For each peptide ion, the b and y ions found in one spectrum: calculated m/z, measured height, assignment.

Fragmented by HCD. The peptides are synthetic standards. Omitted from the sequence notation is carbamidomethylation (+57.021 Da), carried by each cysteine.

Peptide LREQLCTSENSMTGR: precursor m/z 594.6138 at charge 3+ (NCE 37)
175.119 305 y1
232.140 218 y2
264.150 64 b4++
270.192 113 b2
320.692 43 b5++
333.188 390 y3
399.235 125 b3
464.229 473 y4
527.294 942 b4
551.261 665 y5
640.378 999 b5
665.304 998 y6
794.346 472 y7
800.408 347 b6
881.378 562 y8
901.456 122 b7
982.426 413 y9
988.488 68 b8
1117.531 122 b9
1142.457 75 y10

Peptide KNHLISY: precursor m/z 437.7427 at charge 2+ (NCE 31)
182.081 893 y1
243.145 53 b2
247.148 59 b4++
269.113 999 y2
303.690 79 b5++
347.206 90 b6++
380.204 270 b3
382.197 15 y3
493.288 477 b4
606.372 280 b5
632.340 9 y5
693.404 76 b6

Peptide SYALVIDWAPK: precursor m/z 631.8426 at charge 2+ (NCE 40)
147.113 380 y1
244.166 983 y2
251.103 999 b2
315.203 215 y3
322.140 641 b3
435.224 90 b4
501.282 209 y4
616.309 127 y5
729.393 177 y6
828.461 105 y7
941.545 59 y8
1012.583 64 y9

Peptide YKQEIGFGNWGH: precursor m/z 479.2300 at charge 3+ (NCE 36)
156.077 999 y1
213.098 802 y2
275.137 59 b4++
292.166 159 b2
359.159 36 y6++
360.190 8 b6++
399.178 324 y3
420.224 166 b3
513.220 102 y4
549.267 175 b4
570.242 526 y5
662.351 9 b5
717.310 69 y6
719.372 35 b6
774.332 140 y7
866.441 6 b7
887.416 8 y8

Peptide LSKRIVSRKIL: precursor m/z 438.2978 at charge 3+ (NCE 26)
132.102 41 y1
201.123 32 b2
245.186 6 y2
349.240 10 b6++
373.281 7 y3
470.806 12 b8++
492.837 25 y8++
534.854 61 b9++
556.885 217 y9++
591.396 136 b10++
600.401 999 y10++
616.414 32 y5
715.482 13 y6
828.567 8 y7

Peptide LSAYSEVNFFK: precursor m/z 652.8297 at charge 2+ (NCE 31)
147.113 418 y1
201.123 705 b2
272.160 206 b3
294.181 342 y2
441.250 100 y3
555.293 238 y4
654.361 285 y5
783.404 200 y6
870.436 999 y7
1033.499 542 y8
1104.536 486 y9
1191.568 290 y10

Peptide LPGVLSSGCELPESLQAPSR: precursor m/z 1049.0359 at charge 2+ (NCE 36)
175.119 151 y1
211.144 188 b2
268.166 344 b3
359.204 273 y3
367.234 347 b4
430.241 170 y4
558.299 113 y5
671.383 35 y6
758.416 283 y7
984.511 999 y9
1097.595 280 y10
1226.638 110 y11
1386.668 113 y12
1443.690 244 y13
1530.722 271 y14
1617.754 474 y15
1730.838 222 y16
1886.928 35 y18

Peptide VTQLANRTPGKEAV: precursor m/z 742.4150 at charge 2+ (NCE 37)
118.086 193 y1
189.123 161 y2
201.123 332 b2
318.166 40 y3
329.182 517 b3
442.266 176 b4
446.261 132 y4
503.282 67 y5
513.303 47 b5
519.788 49 b10++
578.328 44 y11++
583.836 100 b11++
600.335 388 y6
642.357 144 y12++
648.357 648 b12++
683.875 369 b13++
692.881 206 y13++
701.383 78 y7
783.447 354 b7
857.484 249 y8
884.495 336 b8
971.527 464 y9
1038.569 452 b10
1042.564 999 y10
1155.648 646 y11
1166.664 324 b11
1283.707 288 y12
1384.754 58 y13

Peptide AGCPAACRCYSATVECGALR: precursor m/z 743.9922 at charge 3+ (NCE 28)
129.066 20 b2
175.119 78 y1
289.096 211 b3
416.262 48 y4
576.292 92 y5
705.335 160 y6
804.403 84 y7
851.877 91 y14++
887.395 111 y15++
905.451 155 y8
922.914 75 y16++
971.440 999 y17++
976.488 74 y9
1063.520 49 y10

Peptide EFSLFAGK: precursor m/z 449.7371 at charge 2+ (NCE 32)
147.113 196 y1
204.134 522 y2
268.166 12 y5++
275.171 504 y3
277.118 41 b2
364.150 13 b3
422.240 999 y4
535.324 126 y5
622.356 385 y6
769.424 38 y7

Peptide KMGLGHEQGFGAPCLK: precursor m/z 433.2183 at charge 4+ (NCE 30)
147.113 240 y1
259.144 425 y4++
260.143 50 b2
260.197 136 y2
405.198 287 b12+++
420.228 227 y3
434.208 20 y12+++
441.219 101 b8++
469.729 456 b9++
517.280 999 y4
543.263 75 b10++
571.774 281 b11++
607.293 58 b12++
624.329 61 b6
645.339 144 y6
753.371 53 b7

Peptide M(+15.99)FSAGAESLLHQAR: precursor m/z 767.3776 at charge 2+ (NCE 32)
175.119 483 y1
246.156 217 y2
295.111 886 b2
374.215 340 y3
382.143 332 b3
453.180 67 b4
511.274 645 y4
541.291 133 y10++
620.326 225 y12++
624.358 402 y5
693.860 71 y13++
737.442 139 y6
824.474 554 y7
953.516 419 y8
1024.553 327 y9
1081.575 999 y10
1152.612 571 y11
1239.644 730 y12

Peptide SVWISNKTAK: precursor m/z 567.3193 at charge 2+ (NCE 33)
147.113 158 y1
187.108 214 b2
218.150 54 y2
319.198 120 y3
373.187 241 b3
381.229 25 y7++
447.293 72 y4
474.269 343 y8++
523.803 28 y9++
561.336 109 y5
648.367 999 y6
761.452 629 y7
916.489 16 b8
947.531 581 y8
987.526 16 b9

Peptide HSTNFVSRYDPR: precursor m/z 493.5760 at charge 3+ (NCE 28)
175.119 63 y1
225.098 89 b2
272.172 999 y2
326.146 3 b3
440.189 7 b4
465.233 12 b8++
587.257 24 b5
604.278 772 b10++
627.815 9 y10++
671.331 17 y11++
686.326 4 b6